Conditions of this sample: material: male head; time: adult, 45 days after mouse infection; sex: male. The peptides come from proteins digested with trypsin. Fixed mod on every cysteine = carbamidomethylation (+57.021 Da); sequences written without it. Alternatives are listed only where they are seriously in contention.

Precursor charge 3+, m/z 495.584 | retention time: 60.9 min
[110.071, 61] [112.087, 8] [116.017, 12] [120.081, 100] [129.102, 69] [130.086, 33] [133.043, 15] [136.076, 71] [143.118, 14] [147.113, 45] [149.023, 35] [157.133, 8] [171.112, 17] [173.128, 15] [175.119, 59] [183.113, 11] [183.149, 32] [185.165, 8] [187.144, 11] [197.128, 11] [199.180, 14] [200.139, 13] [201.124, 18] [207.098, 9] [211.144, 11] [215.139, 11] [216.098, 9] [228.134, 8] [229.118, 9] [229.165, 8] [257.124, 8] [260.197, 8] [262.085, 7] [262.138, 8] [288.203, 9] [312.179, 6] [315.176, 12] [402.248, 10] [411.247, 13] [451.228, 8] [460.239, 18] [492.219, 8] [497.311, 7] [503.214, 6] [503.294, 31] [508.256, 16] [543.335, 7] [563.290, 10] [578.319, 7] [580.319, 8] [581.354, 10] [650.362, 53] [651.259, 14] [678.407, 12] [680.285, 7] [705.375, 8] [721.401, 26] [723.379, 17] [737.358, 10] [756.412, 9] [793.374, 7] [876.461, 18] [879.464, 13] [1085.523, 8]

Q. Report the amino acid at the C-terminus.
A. Arginine, symbol R.

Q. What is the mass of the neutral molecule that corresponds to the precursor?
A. Applying (m/z − 1.00728) × 3 yields 1483.730 Da.

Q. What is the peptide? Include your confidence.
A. KTCTCLAFTNIR
P(correct): 99%

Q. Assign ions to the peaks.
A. y1 (175.119), y2 (288.203), y3 (402.248), y4 (503.294), y5 (650.362), y6 (721.401), b5 (651.259), immonium R-NH3 (112.087), immonium F (120.081), immonium C(cam) (133.043)